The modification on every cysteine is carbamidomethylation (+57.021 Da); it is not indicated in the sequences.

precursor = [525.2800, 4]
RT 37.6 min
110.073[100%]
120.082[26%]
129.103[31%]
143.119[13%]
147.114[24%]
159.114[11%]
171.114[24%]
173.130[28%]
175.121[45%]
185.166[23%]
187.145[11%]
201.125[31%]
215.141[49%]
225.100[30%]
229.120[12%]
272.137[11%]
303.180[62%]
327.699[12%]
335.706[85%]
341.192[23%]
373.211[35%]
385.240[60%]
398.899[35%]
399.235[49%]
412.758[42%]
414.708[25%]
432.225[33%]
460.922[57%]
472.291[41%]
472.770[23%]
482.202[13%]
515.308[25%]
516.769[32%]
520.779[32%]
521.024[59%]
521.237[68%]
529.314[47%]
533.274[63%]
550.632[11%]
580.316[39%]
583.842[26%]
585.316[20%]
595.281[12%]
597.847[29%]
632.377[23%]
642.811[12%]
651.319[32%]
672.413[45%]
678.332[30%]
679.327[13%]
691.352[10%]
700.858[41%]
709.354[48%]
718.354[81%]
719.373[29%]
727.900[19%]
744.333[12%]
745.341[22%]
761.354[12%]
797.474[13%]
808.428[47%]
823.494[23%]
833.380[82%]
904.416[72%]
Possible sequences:
1. DRKGQLVLFHADGQTEQR (99%)
PTMs: none; Chemical formula: C89H144N30O29; Explained intensity: 50%; Cleavages seen: 12 of 17; Observed mass: 2097.091 Da
Fragment ions:
m/z 110.073: immonium H
m/z 120.082: immonium F
m/z 175.121: y1
m/z 272.137: b2
m/z 303.180: y2
m/z 341.192: b6-NH3++
m/z 398.899: b10+++
m/z 399.235: b7++
m/z 432.225: y3
m/z 460.922: b12+++
m/z 520.779: parent-H2O++++
m/z 521.024: parent-NH3++++
m/z 521.237: y9++
m/z 529.314: b9++
m/z 533.274: y4
m/z 585.316: b5
m/z 597.847: b10++
m/z 642.811: y11-NH3++
m/z 651.319: y11++
m/z 700.858: y12++
m/z 718.354: y6
m/z 797.474: b7
m/z 833.380: y7
m/z 904.416: y8

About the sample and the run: Derived from Homo sapiens. MS/MS fragmentation: HCD.